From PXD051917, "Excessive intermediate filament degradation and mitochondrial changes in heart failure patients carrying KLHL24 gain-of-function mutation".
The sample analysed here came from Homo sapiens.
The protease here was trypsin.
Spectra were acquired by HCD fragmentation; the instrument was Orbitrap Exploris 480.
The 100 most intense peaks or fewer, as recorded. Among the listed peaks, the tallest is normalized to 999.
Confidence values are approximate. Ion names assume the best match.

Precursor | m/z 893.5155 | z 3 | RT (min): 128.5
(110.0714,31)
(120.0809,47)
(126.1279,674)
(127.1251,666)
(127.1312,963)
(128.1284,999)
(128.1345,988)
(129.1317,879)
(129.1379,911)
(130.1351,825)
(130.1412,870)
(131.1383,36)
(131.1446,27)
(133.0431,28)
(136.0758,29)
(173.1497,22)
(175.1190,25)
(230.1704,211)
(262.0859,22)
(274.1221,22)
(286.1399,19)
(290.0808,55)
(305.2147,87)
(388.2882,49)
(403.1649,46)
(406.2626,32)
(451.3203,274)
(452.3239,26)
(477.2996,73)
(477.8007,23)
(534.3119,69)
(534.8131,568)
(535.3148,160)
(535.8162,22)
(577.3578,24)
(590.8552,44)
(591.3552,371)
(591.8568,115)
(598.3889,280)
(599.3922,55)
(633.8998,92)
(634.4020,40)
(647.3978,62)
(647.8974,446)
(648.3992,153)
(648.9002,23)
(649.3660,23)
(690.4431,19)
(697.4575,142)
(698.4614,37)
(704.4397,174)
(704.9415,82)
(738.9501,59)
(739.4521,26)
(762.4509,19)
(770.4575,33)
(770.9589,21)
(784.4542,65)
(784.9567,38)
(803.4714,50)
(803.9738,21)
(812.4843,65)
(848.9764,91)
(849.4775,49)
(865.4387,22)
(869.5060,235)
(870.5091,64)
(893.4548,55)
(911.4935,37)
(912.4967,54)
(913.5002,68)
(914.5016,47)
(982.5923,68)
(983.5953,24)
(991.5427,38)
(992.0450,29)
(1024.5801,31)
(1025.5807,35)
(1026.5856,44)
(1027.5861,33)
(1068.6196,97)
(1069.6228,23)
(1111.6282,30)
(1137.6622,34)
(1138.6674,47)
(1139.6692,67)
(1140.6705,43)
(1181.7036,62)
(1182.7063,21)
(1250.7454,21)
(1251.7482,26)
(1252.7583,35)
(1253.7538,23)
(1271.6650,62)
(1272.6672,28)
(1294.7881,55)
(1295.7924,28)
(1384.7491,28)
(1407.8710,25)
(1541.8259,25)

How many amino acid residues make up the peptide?
It contains 15 residues.

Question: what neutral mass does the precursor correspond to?
Evaluating 3 × (m/z − 1.00728) gives 2677.525 Da.

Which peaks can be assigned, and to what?
immonium F 120.08 | reporter ion 126.13 | reporter ion 127.13 | reporter ion 127.13 | reporter ion 128.13 | reporter ion 128.13 | reporter ion 129.13 | reporter ion 129.14 | reporter ion 130.14 | reporter ion 130.14 | reporter ion 131.14 | reporter ion 131.14 | immonium C(cam) 133.04 | internal C[Carbamidomethyl]E-CO 262.09 | internal IC[Carbamidomethyl] 274.12 | internal IGD 286.14 | internal C[Carbamidomethyl]E 290.08 | intact tag 305.21 | internal IC[Carbamidomethyl]E 403.16 | b1 406.26 | y1 451.32 | y1 iso1 452.32 | b3 2+ 477.30 | b3 2+ iso1 477.80 | b4 2+ 534.81 | b4 2+ iso1 535.31 | b4 2+ iso2 535.82 | b5 2+ 591.36 | b5 2+ iso1 591.86 | y2 598.39 | y2 iso1 599.39 | b6 2+ 647.90 | b6 2+ iso1 648.40 | b6 2+ iso2 648.90 | y3 697.46 | y3 iso1 698.46 | b7 2+ 704.44 | b7 2+ iso1 704.94 | b8 2+ 784.45 | b8 2+ iso1 784.96 | y4 812.48 | b9 2+ 848.98 | b9 2+ iso1 849.48 | y5 869.51 | y5 iso1 870.51 | y6 982.59 | y6 iso1 983.60 | b12 2+ 991.54 | b12 2+ iso1 992.05 | b4 1068.62 | b4 iso1 1069.62 | y7 1111.63 | b5 1181.70 | b5 iso1 1182.71 | y8 1271.67 | y8 iso1 1272.67 | b6 1294.79 | b6 iso1 1295.79 | y9 1384.75 | b7 1407.87

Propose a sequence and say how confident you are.
[TMTpro]-TK[TMTpro]DDIIIC[Carbamidomethyl]EIGDVFK[TMTpro], very high, 99%

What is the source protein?
Sorting and assembly machinery component 50 homolog (SAMM50, Q9Y512), residues 58 to 72.

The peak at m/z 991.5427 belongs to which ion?
That's b12 2+ at m/z 991.5427, in other words the first 12 residues (TKDDIIICEIGD), charge 2+.

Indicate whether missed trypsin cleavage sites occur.
missed=1; after K2.